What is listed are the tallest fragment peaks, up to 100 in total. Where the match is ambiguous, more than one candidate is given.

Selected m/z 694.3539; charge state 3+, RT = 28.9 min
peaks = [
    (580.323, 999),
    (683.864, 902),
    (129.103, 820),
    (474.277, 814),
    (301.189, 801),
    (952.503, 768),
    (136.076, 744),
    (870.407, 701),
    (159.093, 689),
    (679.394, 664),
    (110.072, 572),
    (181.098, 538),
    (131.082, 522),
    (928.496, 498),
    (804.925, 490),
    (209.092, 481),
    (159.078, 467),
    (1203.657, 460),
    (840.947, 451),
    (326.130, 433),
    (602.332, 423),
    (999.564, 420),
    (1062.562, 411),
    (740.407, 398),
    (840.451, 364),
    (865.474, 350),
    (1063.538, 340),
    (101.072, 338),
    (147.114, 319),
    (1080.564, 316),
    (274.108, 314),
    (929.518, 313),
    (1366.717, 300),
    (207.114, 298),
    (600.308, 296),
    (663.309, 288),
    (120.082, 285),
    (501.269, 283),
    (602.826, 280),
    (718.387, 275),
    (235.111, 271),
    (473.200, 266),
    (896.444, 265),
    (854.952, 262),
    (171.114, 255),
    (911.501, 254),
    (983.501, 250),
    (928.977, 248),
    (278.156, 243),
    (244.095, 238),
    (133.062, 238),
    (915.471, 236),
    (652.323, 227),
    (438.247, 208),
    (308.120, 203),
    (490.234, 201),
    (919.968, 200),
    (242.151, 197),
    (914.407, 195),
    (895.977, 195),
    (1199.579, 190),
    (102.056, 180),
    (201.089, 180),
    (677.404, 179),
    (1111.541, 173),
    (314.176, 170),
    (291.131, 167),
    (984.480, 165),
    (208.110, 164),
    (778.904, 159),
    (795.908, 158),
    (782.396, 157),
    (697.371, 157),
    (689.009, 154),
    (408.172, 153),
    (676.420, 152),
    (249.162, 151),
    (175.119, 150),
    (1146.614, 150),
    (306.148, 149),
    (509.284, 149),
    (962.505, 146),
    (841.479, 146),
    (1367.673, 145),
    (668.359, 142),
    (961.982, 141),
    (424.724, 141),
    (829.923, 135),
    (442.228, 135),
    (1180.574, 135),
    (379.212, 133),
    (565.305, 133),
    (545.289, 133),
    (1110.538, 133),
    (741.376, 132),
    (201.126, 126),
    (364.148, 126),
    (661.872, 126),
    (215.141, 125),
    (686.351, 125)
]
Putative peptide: SADQAEIYGFASALRPEQK
Chance of being right: 99%
Competing matches: nothing close
Elemental formula: C91H141N25O31 | Calculated mass: 2080.0225 Da | Bonds covered: 10 of 18 | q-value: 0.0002 | Source protein: Protein FdrA (DEACI_1599, A0A8S0XB95) | Measured neutral mass: 2080.040 Da | Stretches of unproven order: S1-A2, G9-F10, A11-R15, P16-Q18
Matched peaks:
- immonium Q, 101.072
- immonium E, 102.056
- immonium F, 120.082
- y1-H2O, 129.103
- a2, 131.082
- immonium Y, 136.076
- y1, 147.114
- b2, 159.078
- b3, 274.108
- int. FAS, 306.148
- b5, 473.200
- y4, 501.269
- y10-NH3^2+, 565.305
- y11^2+, 602.332
- y12^2+, 683.864
- y13^2+, 740.407
- y14^2+, 804.925
- y15^2+, 840.451
- y15^2+ iso1, 840.947
- y8-NH3, 911.501
- y17^2+, 961.982
- y9, 999.564
- y11, 1203.657
- y12, 1366.717
Probably mixed in: QPPTTYAELQSWVAAHPGK (3+, m/z 694.35): y3 301.189, y4 438.247, y5 509.284, y6 580.323, y7 679.394, y8 865.474, y9 952.503, y10 1080.564

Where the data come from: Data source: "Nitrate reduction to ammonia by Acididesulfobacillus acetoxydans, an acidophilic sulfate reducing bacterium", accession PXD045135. This one is from Acididesulfobacillus acetoxydans. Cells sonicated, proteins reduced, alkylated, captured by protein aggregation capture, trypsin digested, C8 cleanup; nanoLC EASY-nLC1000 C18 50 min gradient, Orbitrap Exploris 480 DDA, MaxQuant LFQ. Sample conditions: strain: DSM 29876; material: cells; medium: anoxic basal medium with glycerol and yeast extract; time: mid-exponential phase; treatment: nitrate as electron acceptor (20 mM nitrate). Proteolysis was carried out with trypsin. Fragmentation was carried out by HCD, with Orbitrap Exploris 480 as the instrument.